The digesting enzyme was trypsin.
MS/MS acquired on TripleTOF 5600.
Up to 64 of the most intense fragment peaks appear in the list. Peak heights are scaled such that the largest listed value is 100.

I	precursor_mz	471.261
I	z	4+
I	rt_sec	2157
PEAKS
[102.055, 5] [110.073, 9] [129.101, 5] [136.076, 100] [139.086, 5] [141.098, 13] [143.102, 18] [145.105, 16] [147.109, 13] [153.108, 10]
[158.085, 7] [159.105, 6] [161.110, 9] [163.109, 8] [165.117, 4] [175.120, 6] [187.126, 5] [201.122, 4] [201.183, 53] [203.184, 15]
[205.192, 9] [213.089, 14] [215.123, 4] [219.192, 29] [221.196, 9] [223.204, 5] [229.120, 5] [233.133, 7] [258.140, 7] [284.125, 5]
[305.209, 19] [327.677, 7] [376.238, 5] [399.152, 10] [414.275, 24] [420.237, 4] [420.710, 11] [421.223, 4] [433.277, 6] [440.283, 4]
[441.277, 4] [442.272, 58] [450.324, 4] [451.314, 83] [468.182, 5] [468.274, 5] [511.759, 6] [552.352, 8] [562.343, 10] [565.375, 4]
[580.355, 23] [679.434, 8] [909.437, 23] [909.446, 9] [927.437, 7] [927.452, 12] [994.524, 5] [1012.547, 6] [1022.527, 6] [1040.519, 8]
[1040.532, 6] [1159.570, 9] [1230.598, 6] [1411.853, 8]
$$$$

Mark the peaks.
451.31 -> y1 +K(itraq8), 580.36 -> y2 +E, 679.43 -> y3 +V, 442.27 -> b1 +(itraq8)-H, 327.68 -> b3++ +PD, 420.71 -> b5++ +AD, 927.45 -> b6 +S, 1040.53 -> b7 +L, 562.34 -> y2-H2O, 909.44 -> b6-H2O, 1022.53 -> b7-H2O, 511.76 -> b7-H2O++, 414.28 -> a1, 201.12 -> internal-SL, 229.12 -> internal-VE, 284.13 -> internal-PDA, 399.15 -> internal-PDAD, 102.06 -> immonium E, 110.07 -> immonium H, 136.08 -> immonium Y

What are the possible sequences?
(itraq8)-HPDADSLYVEK(itraq8) (confidence 99%)

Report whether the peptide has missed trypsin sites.
It has none.

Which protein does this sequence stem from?
Tyrosine--tRNA ligase, cytoplasmic (YARS1, P54577), residues 381 to 391.

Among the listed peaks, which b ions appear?
b1, b3, b5, b6 and b7.